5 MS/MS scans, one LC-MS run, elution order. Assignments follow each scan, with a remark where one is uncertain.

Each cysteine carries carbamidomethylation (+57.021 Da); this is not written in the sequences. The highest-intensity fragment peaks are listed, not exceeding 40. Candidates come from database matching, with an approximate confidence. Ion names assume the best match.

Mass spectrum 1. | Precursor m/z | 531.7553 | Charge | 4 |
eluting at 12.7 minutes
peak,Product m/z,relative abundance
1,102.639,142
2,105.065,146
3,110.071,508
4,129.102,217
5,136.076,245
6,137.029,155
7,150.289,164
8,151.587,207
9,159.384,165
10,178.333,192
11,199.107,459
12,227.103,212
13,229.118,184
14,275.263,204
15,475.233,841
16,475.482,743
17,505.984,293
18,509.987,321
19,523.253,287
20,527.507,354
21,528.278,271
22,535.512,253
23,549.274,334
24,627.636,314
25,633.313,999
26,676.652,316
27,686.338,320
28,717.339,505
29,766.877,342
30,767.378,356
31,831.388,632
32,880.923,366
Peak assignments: 475.233 y(3)+, 717.339 y(11)++, 766.877 y(12)++, 831.388 y(13)++, 880.923 y(14)++, 633.313 y(15)+++, 227.103 b(2)+, 199.107 a(2)+, 527.507 precursor-NH3++++, 229.118 internal VE, 110.071 imm(H), 136.076 imm(Y), 767.378 y(12)++ isotope
Assignment: PEHVEVYERTHGQSHYR
Probability correct: 85%
Could also be: none in contention
Share of listed intensity explained: 54%; Bonds covered: 6 of 16; Organism: Homo sapiens

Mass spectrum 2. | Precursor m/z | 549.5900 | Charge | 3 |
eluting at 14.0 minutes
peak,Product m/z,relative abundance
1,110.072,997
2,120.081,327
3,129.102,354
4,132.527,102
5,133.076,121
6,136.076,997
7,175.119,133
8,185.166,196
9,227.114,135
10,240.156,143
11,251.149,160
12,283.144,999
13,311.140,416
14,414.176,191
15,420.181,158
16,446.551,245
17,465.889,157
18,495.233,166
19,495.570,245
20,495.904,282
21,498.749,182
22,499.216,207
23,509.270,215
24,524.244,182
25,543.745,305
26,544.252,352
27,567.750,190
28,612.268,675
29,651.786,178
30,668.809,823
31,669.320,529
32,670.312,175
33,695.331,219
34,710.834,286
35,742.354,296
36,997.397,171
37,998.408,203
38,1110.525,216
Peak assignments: 227.114 y(2)+, 543.745 y(9)++, 612.268 y(10)++, 668.809 y(11)++, 742.354 y(12)++, 495.233 y(12)+++, 311.140 b(2)+, 710.834 b(11)++, 283.144 a(2)+, 251.149 internal LH, 110.072 imm(H), 120.081 imm(F), 136.076 imm(Y), 495.570 y(12)+++ isotope, 495.904 y(12)+++ 2nd isotope, 544.252 y(9)++ isotope
Assignment: YFLHQSREETEHA
Probability correct: 90%
Could also be: none in contention
Share of listed intensity explained: 63%; Bonds covered: 5 of 12; Organism: Homo sapiens

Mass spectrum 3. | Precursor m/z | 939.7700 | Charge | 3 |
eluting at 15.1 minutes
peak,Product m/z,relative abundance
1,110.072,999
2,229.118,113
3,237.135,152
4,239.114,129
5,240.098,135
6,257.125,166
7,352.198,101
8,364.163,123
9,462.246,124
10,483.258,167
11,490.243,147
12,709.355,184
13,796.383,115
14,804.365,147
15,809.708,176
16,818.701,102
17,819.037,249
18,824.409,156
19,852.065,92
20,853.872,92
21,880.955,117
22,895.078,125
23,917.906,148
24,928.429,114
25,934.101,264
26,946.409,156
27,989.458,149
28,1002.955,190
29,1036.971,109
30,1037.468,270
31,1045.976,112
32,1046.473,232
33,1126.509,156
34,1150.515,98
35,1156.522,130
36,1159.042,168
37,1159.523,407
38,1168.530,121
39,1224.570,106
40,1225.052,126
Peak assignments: 483.258 y(4)+, 709.355 y(6)+, 796.383 y(7)+, 1224.570 y(22)++, 257.125 b(2)+, 229.118 y(2)-H2O+, 239.114 b(2)-H2O+, 240.098 b(2)-NH3+, 352.198 b(3)-H2O+, 490.243 b(4)-NH3+, 804.365 b(7)-NH3+, 989.458 b(9)-NH3+, 1126.509 b(10)-NH3+, 853.872 b(15)-NH3++, 917.906 b(16)-NH3++, 946.409 b(17)-NH3++, 1002.955 b(18)-NH3++, 1045.976 b(19)-H2O++, 1046.473 b(19)-NH3++, 1159.523 b(21)-NH3++, 934.101 precursor-NH3+++, 237.135 internal HV, 364.163 internal PEH, 110.072 imm(H)
Assignment: QQLHGQEQGHHGQEEQGLSPEHVEV
Probability correct: 60%
Could also be: none in contention

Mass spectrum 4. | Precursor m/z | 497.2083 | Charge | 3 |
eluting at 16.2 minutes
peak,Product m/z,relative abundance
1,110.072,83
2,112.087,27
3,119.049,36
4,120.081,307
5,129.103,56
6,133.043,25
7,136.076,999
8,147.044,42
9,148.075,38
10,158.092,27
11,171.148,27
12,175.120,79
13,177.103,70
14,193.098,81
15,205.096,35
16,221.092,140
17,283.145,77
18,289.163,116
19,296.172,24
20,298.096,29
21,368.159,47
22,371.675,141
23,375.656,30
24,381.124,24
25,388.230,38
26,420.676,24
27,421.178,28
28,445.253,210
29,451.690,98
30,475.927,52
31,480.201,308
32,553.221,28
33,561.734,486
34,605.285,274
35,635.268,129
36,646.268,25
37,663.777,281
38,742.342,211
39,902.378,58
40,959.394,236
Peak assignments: 175.120 y(1)+, 289.163 y(3)+, 388.230 y(4)+, 445.253 y(5)+, 605.285 y(6)+, 742.342 y(7)+, 371.675 y(7)++, 902.378 y(8)+, 451.690 y(8)++, 959.394 y(9)+, 480.201 y(9)++, 561.734 y(10)++, 635.268 y(11)++, 663.777 y(12)++, 221.092 b(2)+, 368.159 b(3)+, 158.092 y(1)-NH3+, 553.221 y(10)-NH3++, 193.098 a(2)+, 177.103 internal GF-CO, 205.096 internal GF, 298.096 internal CH, 381.124 internal YGC, 110.072 imm(H), 112.087 imm(R-NH3), 120.081 imm(F), 133.043 imm(C(cam)), 136.076 imm(Y)
Assignment: YGFYGCHCGVGGR
Probability correct: 99%
Could also be: none in contention
Share of listed intensity explained: 91%; Bonds covered: 11 of 12; Organism: Homo sapiens

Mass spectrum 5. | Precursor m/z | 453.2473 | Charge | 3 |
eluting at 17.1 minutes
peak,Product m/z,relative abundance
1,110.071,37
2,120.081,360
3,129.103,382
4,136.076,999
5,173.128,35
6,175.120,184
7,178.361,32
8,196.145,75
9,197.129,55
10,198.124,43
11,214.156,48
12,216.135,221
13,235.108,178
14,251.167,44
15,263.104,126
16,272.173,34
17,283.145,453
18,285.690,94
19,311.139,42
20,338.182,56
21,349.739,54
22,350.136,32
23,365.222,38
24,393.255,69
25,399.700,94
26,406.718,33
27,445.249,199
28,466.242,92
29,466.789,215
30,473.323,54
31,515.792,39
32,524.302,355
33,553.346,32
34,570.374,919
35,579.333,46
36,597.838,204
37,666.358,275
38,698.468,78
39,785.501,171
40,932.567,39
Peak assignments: 175.120 y(1)+, 473.323 y(4)+, 570.374 y(5)+, 285.690 y(5)++, 698.468 y(6)+, 349.739 y(6)++, 785.501 y(7)+, 393.255 y(7)++, 932.567 y(8)+, 466.789 y(8)++, 524.302 y(9)++, 597.838 y(10)++, 311.139 b(2)+, 553.346 y(5)-NH3+, 515.792 y(9)-NH3++, 283.145 a(2)+, 198.124 internal SK-H2O, 216.135 internal SK, 235.108 internal FS, 263.104 internal FD, 350.136 internal DFS, 120.081 imm(F), 136.076 imm(Y)
Assignment: YFDFSKPGIKR
Probability correct: 99%
Could also be: none in contention
Share of listed intensity explained: 76%; Bonds covered: 8 of 10; Organism: Homo sapiens

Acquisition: Sample from Homo sapiens. The study assesses protamine isoforms and post-translational modifications in human sperm to find how they differ in infertile men with reduced sperm motility or low sperm count. Sperm from fertile normozoospermic men, infertile asthenozoospermic men and infertile oligoasthenoteratozoospermic men were analysed by top-down and bottom-up LC-MS. These bottom-up runs digest gel-isolated protamine bands with trypsin, chymotrypsin or elastase. The sample: material: sperm; extract: acid-extracted protamines, gel bands of protamine 1 and 2. Protease: trypsin. The data come from Orbitrap Fusion Lumos.